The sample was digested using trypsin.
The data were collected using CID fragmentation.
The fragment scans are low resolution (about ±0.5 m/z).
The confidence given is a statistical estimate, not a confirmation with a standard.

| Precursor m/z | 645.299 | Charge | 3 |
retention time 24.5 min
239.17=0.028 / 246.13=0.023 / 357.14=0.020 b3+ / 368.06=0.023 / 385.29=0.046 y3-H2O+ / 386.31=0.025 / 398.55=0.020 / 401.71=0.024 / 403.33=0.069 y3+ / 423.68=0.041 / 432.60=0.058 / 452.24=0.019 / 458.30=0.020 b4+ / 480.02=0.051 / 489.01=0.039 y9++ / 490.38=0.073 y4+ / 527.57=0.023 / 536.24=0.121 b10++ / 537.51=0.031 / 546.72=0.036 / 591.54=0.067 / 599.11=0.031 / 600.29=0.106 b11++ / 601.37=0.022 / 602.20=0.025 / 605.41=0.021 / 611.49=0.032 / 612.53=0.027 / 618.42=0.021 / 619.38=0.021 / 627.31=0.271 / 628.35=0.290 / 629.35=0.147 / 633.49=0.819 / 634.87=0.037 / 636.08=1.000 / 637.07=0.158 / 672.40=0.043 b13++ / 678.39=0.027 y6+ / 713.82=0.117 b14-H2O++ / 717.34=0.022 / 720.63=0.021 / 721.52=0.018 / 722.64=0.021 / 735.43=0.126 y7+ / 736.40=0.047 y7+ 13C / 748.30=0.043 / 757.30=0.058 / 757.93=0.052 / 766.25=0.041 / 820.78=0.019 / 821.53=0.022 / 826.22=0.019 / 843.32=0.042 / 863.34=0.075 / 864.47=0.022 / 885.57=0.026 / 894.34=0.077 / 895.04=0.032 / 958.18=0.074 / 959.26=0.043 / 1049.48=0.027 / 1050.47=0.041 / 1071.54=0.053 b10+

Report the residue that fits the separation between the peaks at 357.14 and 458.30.
The two peaks differ by 101.16; this matches threonine (T), residue mass 101.05.

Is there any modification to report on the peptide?
No modifications to list.

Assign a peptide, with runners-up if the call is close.
NNQTGNDVDIQGSTSQQK
Confidence in the match: 99%
Other contenders: none